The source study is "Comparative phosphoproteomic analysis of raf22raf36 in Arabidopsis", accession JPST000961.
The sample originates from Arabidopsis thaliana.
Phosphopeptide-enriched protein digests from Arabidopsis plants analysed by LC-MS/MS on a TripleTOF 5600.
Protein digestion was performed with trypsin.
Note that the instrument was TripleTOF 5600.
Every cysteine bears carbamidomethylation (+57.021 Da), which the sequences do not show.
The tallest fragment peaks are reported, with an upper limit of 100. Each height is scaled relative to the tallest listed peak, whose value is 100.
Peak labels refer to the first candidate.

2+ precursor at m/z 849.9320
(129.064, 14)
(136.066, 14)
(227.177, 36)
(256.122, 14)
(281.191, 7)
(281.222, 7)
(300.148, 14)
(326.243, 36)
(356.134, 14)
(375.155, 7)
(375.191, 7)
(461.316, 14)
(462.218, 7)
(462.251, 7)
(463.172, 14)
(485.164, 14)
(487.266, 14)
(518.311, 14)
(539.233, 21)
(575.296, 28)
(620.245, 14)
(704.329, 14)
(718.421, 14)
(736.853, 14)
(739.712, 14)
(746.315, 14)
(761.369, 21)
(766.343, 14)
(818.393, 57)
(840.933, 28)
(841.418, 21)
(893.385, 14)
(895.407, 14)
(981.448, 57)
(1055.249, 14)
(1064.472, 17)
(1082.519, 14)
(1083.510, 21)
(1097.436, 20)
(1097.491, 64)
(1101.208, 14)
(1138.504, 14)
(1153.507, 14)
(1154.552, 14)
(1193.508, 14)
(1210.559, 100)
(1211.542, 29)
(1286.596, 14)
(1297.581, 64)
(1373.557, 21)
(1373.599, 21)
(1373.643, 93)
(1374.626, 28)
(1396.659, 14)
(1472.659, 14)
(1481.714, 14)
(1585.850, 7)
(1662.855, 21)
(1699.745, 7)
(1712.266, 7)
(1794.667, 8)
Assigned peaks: internal GA (129.064), b2 (227.177), b3 (326.243), y4 (462.218), y5 (575.296), b7 (718.421), y14^2 (736.853), y7 (761.369), y8 (818.393), p-H2O^2 (840.933), p-NH3^2 (841.418), y9 (981.448), y10-H2O (1064.472), y10 (1082.519), y12-NH3 (1193.508), y12 (1210.559), y13 (1373.643), b14 (1481.714)
Best hit: ILVYGATYGGELEDAK
Confidence: 99%
Alternative assignments: nothing close
Cleavages seen: 10 of 15
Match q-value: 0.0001
Residues the ladder does not order: G5-A6, G10-E11, E13-D14, A15-K16